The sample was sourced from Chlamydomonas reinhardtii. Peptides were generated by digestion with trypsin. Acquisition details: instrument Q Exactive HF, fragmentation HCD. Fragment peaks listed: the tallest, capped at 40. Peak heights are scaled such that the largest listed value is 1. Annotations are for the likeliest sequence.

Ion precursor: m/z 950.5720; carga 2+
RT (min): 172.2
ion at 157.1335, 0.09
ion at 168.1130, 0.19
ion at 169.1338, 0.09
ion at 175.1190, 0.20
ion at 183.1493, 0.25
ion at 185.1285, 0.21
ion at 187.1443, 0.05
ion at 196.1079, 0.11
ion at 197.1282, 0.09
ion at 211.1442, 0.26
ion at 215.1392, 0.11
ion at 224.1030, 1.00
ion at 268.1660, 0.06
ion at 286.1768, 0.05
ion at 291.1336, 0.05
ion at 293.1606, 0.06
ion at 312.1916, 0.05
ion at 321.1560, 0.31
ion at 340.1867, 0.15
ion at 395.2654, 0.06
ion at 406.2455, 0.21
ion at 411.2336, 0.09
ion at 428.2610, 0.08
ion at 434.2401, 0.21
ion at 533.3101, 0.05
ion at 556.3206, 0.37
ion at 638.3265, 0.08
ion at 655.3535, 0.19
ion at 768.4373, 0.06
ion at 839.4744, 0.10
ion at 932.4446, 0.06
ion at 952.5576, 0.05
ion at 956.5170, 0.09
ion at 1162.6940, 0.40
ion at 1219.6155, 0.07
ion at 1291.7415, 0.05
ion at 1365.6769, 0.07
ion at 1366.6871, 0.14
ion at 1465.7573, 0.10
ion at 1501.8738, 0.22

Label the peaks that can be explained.
y11 1162.6940
y14 1501.8738
b2 185.1285
y1 175.1190
y6 655.3535
PLE internal 340.1867
y8 839.4744
a2 157.1335
y6-NH3 638.3265
LPG internal 268.1660
PLLA internal 395.2654
y7 768.4373
ALT internal 286.1768
y12 1291.7415
y9 952.5576
LTP internal 312.1916

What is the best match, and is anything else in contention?
LALTPLEPLLALPGPTQR
Estimated probability: 0.95

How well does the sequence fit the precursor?
Calculation gives m/z 950.5669, hence an error of +5.3 ppm.

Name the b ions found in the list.
b2.

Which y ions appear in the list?
y1, y6, y7, y8, y9, y11, y12 and y14.

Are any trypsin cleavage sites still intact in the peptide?
None were missed.